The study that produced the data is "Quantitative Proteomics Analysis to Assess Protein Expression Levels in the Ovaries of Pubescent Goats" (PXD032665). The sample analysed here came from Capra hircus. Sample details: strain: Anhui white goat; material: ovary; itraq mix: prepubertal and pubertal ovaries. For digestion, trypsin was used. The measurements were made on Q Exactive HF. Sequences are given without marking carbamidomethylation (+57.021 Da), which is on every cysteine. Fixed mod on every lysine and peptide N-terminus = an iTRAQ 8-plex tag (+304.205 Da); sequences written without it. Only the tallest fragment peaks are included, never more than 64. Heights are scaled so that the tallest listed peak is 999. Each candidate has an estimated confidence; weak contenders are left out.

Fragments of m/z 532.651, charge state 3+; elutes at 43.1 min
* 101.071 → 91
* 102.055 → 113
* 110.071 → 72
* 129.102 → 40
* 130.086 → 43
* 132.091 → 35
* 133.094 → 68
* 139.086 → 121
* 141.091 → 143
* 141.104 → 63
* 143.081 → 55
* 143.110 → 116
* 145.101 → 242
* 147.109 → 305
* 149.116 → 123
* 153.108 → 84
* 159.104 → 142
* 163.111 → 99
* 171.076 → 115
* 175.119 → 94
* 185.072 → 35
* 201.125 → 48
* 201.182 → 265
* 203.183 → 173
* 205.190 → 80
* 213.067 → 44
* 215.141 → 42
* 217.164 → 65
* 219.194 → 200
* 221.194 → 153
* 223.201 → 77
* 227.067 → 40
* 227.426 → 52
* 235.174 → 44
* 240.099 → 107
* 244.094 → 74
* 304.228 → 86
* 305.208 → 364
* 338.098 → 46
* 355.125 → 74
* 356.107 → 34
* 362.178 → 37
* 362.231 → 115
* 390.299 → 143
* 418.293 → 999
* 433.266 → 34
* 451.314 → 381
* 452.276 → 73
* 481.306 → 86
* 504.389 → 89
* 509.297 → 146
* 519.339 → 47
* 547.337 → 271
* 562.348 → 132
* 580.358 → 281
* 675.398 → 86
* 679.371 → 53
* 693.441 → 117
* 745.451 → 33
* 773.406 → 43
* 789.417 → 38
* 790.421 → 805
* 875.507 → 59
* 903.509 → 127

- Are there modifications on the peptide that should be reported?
  No modifications to list.

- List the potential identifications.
  IEQDLLEK - very high, 99%

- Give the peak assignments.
  101.071 immonium Q, 102.055 immonium E, 244.094 int QD, 390.299 a_1, 418.293 b_1, 451.314 y_1, 452.276 y_5-H2O++, 519.339 a_2, 547.337 b_2, 562.348 y_2-H2O, 580.358 y_2, 675.398 b_3, 693.441 y_3, 790.421 b_4, 875.507 a_5, 903.509 b_5

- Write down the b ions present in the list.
  b1, b2, b3, b4 and b5.

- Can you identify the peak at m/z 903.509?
  The signal at m/z 903.509 corresponds to b_5, namely the first 5 residues (IEQDL), charge 1+.

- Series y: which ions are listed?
  y1, y2 and y3.

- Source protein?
  Nexilin (NEXN, A0A452EW88), residues 129 to 136; number of other genes with the same peptide: 3.